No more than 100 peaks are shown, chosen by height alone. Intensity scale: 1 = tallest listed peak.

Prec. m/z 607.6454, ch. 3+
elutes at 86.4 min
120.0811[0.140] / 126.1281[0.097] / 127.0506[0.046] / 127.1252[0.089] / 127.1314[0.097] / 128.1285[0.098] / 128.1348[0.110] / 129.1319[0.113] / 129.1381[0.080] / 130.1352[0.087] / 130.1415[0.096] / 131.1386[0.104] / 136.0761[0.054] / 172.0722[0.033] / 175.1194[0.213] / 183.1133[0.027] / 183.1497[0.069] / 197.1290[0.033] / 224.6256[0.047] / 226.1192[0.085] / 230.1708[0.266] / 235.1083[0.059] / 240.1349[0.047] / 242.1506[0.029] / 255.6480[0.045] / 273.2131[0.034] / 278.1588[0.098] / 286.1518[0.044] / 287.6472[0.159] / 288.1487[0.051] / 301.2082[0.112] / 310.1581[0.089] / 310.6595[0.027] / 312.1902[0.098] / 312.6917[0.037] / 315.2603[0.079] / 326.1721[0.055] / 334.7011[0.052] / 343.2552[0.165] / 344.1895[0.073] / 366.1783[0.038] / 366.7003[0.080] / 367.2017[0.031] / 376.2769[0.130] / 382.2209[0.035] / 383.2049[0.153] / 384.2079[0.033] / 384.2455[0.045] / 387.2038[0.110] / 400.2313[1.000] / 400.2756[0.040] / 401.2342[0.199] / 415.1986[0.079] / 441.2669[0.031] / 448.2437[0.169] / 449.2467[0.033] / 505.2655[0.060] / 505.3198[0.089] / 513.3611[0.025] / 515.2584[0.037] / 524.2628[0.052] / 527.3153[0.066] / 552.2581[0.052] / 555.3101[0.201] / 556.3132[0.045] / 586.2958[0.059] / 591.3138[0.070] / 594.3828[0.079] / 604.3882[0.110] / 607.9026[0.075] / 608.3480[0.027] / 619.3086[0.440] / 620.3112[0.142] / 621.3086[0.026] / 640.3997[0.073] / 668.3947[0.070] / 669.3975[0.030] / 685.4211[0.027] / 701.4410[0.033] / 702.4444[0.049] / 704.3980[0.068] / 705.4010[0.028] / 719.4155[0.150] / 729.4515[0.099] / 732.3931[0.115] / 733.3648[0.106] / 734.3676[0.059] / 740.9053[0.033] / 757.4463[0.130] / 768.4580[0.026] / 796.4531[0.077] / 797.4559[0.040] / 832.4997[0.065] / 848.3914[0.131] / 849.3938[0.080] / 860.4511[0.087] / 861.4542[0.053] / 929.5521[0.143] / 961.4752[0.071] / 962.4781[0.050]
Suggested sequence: [TMT6plex]-AM[Oxidation]GNLQIDFADPQR (confidence 99%)
Calculated mass: 1819.9090 Da
Protein: Guanine nucleotide-binding protein G(i) subunit alpha-2 (Gnai2, P08752)
Species: Mus musculus
Observed mass: 1819.914 Da
Residues the ladder does not order: P12-Q13
Annotated peaks: immonium F at 120.0811 | reporter at 126.1281 | reporter at 127.1252 | reporter at 127.1314 | reporter at 128.1285 | reporter at 128.1348 | reporter at 129.1319 | reporter at 129.1381 | reporter at 130.1352 | reporter at 130.1415 | reporter at 131.1386 | internal GN at 172.0722 | y_1+ at 175.1194 | internal PQ at 226.1192 | intact tag at 230.1708 | internal LQ at 242.1506 | a_1+ at 273.2131 | y_2-NH3+ at 286.1518 | b_1+ at 301.2082 | y_3-H2O+ at 382.2209 | y_3-NH3+ at 383.2049 | y_3-NH3+ isotope at 384.2079 | b_2-CH4SO+ at 384.2455 | y_3+ at 400.2313 | y_3+ isotope at 401.2342 | b_3-CH4SO+ at 441.2669 | b_2+ at 448.2437 | b_2+ isotope at 449.2467 | b_3+ at 505.2655 | y_4+ at 515.2584 | b_4-CH4SO+ at 555.3101 | b_4-CH4SO+ isotope at 556.3132 | y_5+ at 586.2958 | a_4+ at 591.3138 | b_4+ at 619.3086 | b_4+ isotope at 620.3112 | b_5-CH4SO+ at 668.3947 | b_5-CH4SO+ isotope at 669.3975 | a_5+ at 704.3980 | a_5+ isotope at 705.4010 | b_5+ at 732.3931 | y_6+ at 733.3648 | y_6+ isotope at 734.3676 | b_6-CH4SO+ at 796.4531 | b_6-CH4SO+ isotope at 797.4559 | y_7+ at 848.3914 | y_7+ isotope at 849.3938 | b_6+ at 860.4511 | b_6+ isotope at 861.4542 | y_8+ at 961.4752 | y_8+ isotope at 962.4781

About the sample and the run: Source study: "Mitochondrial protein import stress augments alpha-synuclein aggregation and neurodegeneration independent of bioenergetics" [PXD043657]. Sample source (organism): Mus musculus. Digested with trypsin. Instrument: Orbitrap Fusion Lumos.